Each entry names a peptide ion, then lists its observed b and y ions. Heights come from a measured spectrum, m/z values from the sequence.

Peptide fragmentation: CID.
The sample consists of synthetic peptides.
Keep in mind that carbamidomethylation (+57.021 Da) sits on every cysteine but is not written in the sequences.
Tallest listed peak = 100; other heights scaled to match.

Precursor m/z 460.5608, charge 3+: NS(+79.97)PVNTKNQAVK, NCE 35
```
x=147.113 y=2 y1
x=246.181 y=1 y2
x=282.049 y=12 b2
x=317.218 y=2 y3
x=344.211 y=2 y6^2+
x=394.735 y=6 y7^2+
x=411.181 y=10 b7^2+
x=445.277 y=4 y4
x=451.756 y=22 y8^2+
x=501.291 y=19 y9^2+
x=532.232 y=1 b9^2+
x=549.817 y=100 y10^2+
x=559.320 y=9 y5
x=617.285 y=1 b11^2+
x=633.316 y=9 y11^2+
```

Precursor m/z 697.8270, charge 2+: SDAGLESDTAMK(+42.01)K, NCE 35
```
x=274.103 y=3 b3
x=317.218 y=13 y2
x=331.125 y=5 b4
x=444.209 y=26 b5
x=448.259 y=16 y3
x=519.296 y=12 y4
x=532.768 y=2 y9^2+
x=561.279 y=4 y10^2+
x=573.251 y=25 b6
x=596.798 y=35 y11^2+
x=620.344 y=15 y5
x=624.774 y=2 b12^2+
x=654.311 y=2 y12^2+
x=660.284 y=8 b7
x=735.371 y=19 y6
x=775.310 y=9 b8
x=822.403 y=76 y7
x=876.358 y=7 b9
x=947.395 y=10 b10
x=951.445 y=100 y8
x=1064.529 y=11 y9
x=1078.436 y=10 b11
x=1121.551 y=16 y10
x=1192.588 y=2 y11
x=1248.541 y=21 b12
```

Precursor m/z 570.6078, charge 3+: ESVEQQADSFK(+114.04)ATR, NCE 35
```
x=175.119 y=3 y1
x=276.167 y=7 y2
x=295.174 y=25 y4^2+
x=347.204 y=26 y3
x=368.709 y=32 y5^2+
x=412.225 y=52 y6^2+
x=445.193 y=2 b4
x=469.738 y=57 y7^2+
x=505.257 y=54 y8^2+
x=589.342 y=8 y4
x=633.315 y=100 y10^2+
x=682.310 y=2 b11^2+
x=697.837 y=46 y11^2+
x=701.310 y=3 b6
x=717.828 y=2 b12^2+
x=736.410 y=3 y5
x=747.371 y=21 y12^2+
x=768.352 y=1 b13^2+
x=790.887 y=5 y13^2+
x=823.442 y=3 y6
x=887.374 y=2 b8
x=938.469 y=4 y7
x=974.406 y=1 b9
```

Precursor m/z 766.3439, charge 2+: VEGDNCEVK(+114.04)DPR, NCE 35
```
x=272.172 y=81 y2
x=387.199 y=5 y3
x=401.167 y=2 b4
x=515.210 y=1 b5
x=566.264 y=2 y8^2+
x=629.337 y=14 y4
x=630.762 y=2 b10^2+
x=652.288 y=15 y10^2+
x=675.240 y=2 b6
x=716.810 y=3 y11^2+
x=728.405 y=8 y5
x=804.283 y=2 b7
x=857.448 y=5 y6
x=903.351 y=6 b8
x=1017.478 y=4 y7
x=1131.521 y=4 y8
x=1145.489 y=14 b9
x=1260.516 y=100 b10
x=1303.570 y=2 y10
```

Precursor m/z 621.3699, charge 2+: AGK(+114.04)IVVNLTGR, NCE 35
```
x=232.140 y=14 y2
x=292.182 y=2 b5^2+
x=333.188 y=22 y3
x=371.204 y=54 b3
x=446.272 y=17 y4
x=455.279 y=7 b8^2+
x=484.288 y=69 b4
x=534.314 y=3 b10^2+
x=557.341 y=48 y9^2+
x=560.315 y=50 y5
x=583.356 y=47 b5
x=585.851 y=13 y10^2+
x=659.383 y=76 y6
x=682.425 y=37 b6
x=758.452 y=100 y7
x=796.468 y=8 b7
x=871.536 y=75 y8
x=909.552 y=15 b8
x=1010.599 y=16 b9
x=1067.621 y=2 b10
```

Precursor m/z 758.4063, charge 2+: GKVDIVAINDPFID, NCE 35
```
x=247.129 y=4 y2
x=285.192 y=1 b3
x=398.750 y=4 b8^2+
x=400.219 y=6 b4
x=491.250 y=43 y4
x=513.303 y=25 b5
x=606.277 y=16 y5
x=612.372 y=69 b6
x=635.346 y=32 b12^2+
x=683.409 y=59 b7
x=691.888 y=36 b13^2+
x=720.320 y=69 y6
x=729.896 y=18 y13^2+
x=796.493 y=100 b8
x=833.404 y=32 y7
x=904.441 y=58 y8
x=910.536 y=21 b9
x=1003.509 y=24 y9
x=1025.563 y=44 b10
x=1116.594 y=3 y10
x=1122.615 y=1 b11
x=1231.620 y=2 y11
x=1269.684 y=34 b12
x=1330.689 y=2 y12
```

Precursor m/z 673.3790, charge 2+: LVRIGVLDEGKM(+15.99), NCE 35
```
x=213.160 y=2 b2
x=294.148 y=4 y2
x=351.170 y=11 y3
x=369.261 y=12 b3
x=480.212 y=19 y4
x=482.345 y=5 b4
x=498.298 y=3 b9^2+
x=526.809 y=4 b10^2+
x=539.366 y=5 b5
x=567.303 y=9 y10^2+
x=590.856 y=69 b11^2+
x=595.239 y=9 y5
x=616.837 y=4 y11^2+
x=638.435 y=24 b6
x=708.323 y=6 y6
x=751.519 y=33 b7
x=807.392 y=3 y7
x=864.413 y=5 y8
x=866.546 y=100 b8
x=977.497 y=8 y9
x=995.588 y=52 b9
x=1052.610 y=42 b10
x=1133.598 y=2 y10
x=1180.705 y=29 b11
```

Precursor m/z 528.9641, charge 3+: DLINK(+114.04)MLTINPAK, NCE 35
```
x=215.126 y=4 y4^2+
x=229.118 y=36 b2
x=271.668 y=2 y5^2+
x=315.203 y=10 y3
x=322.192 y=17 y6^2+
x=342.202 y=20 b3
x=349.695 y=3 b5^2+
x=378.734 y=21 y7^2+
x=415.215 y=25 b6^2+
x=429.246 y=29 y4
x=444.255 y=9 y8^2+
x=456.245 y=9 b4
x=471.758 y=48 b7^2+
x=522.281 y=2 b8^2+
x=542.330 y=41 y5
x=565.324 y=7 y9^2+
x=578.823 y=9 b9^2+
x=622.345 y=49 y10^2+
x=635.845 y=7 b10^2+
x=643.377 y=100 y6
x=678.887 y=70 y11^2+
x=684.371 y=3 b11^2+
x=698.383 y=9 b5
x=719.890 y=22 b12^2+
x=756.461 y=35 y7
x=829.424 y=23 b6
x=887.502 y=2 y8
x=942.508 y=7 b7
x=1043.555 y=1 b8
```

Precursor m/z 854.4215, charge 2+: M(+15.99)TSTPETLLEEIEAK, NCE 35
```
x=249.090 y=5 b2
x=347.193 y=3 y3
x=437.170 y=7 b4
x=460.277 y=3 y4
x=589.319 y=6 y5
x=636.340 y=8 y11^2+
x=663.265 y=1 b6
x=686.864 y=3 y12^2+
x=718.362 y=10 y6
x=764.313 y=1 b7
x=831.446 y=18 y7
x=877.397 y=1 b8
x=944.530 y=5 y8
x=990.481 y=2 b9
x=1045.578 y=9 y9
x=1119.524 y=3 b10
x=1174.620 y=1 y10
x=1248.566 y=2 b11
x=1271.673 y=100 y11
x=1361.651 y=3 b12
x=1372.721 y=16 y12
x=1459.753 y=13 y13
x=1490.693 y=2 b13
x=1561.730 y=2 b14
```

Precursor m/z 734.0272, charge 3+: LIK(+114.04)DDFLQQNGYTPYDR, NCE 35
```
x=227.175 y=3 b2
x=275.635 y=6 y4^2+
x=290.146 y=2 y2
x=326.158 y=4 y5^2+
x=407.690 y=1 y6^2+
x=436.201 y=1 y7^2+
x=453.209 y=4 y3
x=469.313 y=11 b3
x=480.263 y=5 b7^2+
x=493.222 y=3 y8^2+
x=544.293 y=11 b8^2+
x=550.262 y=100 y4
x=557.252 y=12 y9^2+
x=584.340 y=5 b4
x=608.322 y=15 b9^2+
x=621.281 y=25 y10^2+
x=651.310 y=85 y5
x=665.344 y=21 b10^2+
x=677.823 y=11 y11^2+
x=693.854 y=16 b11^2+
x=699.367 y=7 b5
x=751.357 y=4 y12^2+
x=775.386 y=17 b12^2+
x=808.871 y=8 y13^2+
x=814.373 y=24 y6
x=825.910 y=20 b13^2+
x=846.436 y=15 b6
x=866.384 y=7 y14^2+
x=871.394 y=39 y7
x=874.436 y=2 b14^2+
x=955.968 y=3 b15^2+
x=959.520 y=24 b7
x=985.437 y=22 y8
x=987.453 y=64 y15^2+
x=1013.481 y=4 b16^2+
x=1043.995 y=2 y16^2+
x=1087.578 y=18 b8
x=1113.496 y=10 y9
x=1215.637 y=5 b9
x=1241.555 y=1 y10
x=1650.812 y=1 b13
```

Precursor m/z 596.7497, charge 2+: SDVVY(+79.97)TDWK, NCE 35
```
x=203.066 y=5 b2
x=302.135 y=37 b3
x=333.192 y=14 y2
x=401.203 y=21 b4
x=446.186 y=4 y6^2+
x=448.219 y=3 y3
x=495.720 y=86 y7^2+
x=549.267 y=16 y4
x=553.234 y=3 y8^2+
x=644.233 y=10 b5
x=745.280 y=2 b6
x=792.296 y=100 y5
x=860.307 y=11 b7
x=891.365 y=94 y6
x=990.433 y=15 y7
x=1046.387 y=5 b8
```